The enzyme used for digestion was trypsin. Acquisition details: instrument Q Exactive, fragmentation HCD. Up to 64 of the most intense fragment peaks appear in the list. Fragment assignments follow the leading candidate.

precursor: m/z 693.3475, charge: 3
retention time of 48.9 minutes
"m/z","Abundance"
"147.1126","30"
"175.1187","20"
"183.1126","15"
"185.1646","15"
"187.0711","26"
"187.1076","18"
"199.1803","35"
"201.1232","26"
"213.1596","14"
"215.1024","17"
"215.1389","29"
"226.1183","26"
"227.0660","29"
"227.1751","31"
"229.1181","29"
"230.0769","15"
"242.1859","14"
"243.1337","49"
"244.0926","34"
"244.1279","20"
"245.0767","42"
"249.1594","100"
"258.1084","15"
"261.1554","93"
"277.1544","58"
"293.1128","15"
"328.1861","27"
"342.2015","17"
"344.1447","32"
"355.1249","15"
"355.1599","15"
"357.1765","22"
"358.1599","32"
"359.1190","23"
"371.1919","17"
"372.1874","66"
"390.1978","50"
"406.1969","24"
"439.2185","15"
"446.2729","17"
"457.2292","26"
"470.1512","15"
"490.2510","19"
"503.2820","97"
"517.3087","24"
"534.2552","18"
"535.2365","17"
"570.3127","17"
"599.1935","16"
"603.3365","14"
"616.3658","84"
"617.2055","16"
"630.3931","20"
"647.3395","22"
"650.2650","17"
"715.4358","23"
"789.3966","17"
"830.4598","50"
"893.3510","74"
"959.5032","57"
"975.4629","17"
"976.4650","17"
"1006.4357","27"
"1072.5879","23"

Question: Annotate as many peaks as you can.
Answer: 147.1126 -> y1 +K | 261.1554 -> y2 +N | 390.1978 -> y3 +E | 503.2820 -> y4 +I | 616.3658 -> y5 +I | 715.4358 -> y6 +V | 830.4598 -> y7 +D | 959.5032 -> y8 +E | 1072.5879 -> y9 +L | 277.1544 -> b2 +LY | 406.1969 -> b3 +E | 535.2365 -> b4 +E | 650.2650 -> b5 +D | 893.3510 -> b7 +QD | 1006.4357 -> b8 +L | 244.1279 -> y2-NH3 | 372.1874 -> y3-H2O | 249.1594 -> a2 | 185.1646 -> int(VI-CO) | 187.1076 -> int(DV-CO) | 199.1803 -> int(LL-CO) | 201.1232 -> int(DL-CO) | 213.1596 -> int(VI) | 215.1024 -> int(DV) | 215.1389 -> int(LE-CO) | 227.0660 -> int(ED-H2O) | 227.1751 -> int(LL) | 229.1181 -> int(DL) | 243.1337 -> int(LE) | 244.0926 -> int(DQ) | 245.0767 -> int(ED) | 293.1128 -> int(YE) | 328.1861 -> int(DVI) | 342.2015 -> int(DLL) | 344.1447 -> int(EDV) | 357.1765 -> int(QDL) | 358.1599 -> int(LED) | 359.1190 -> int(DQD) | 457.2292 -> int(LEDV)

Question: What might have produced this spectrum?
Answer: LYEEDQDLLEDVIIENK (99%)

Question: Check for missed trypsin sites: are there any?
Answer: Count: 0.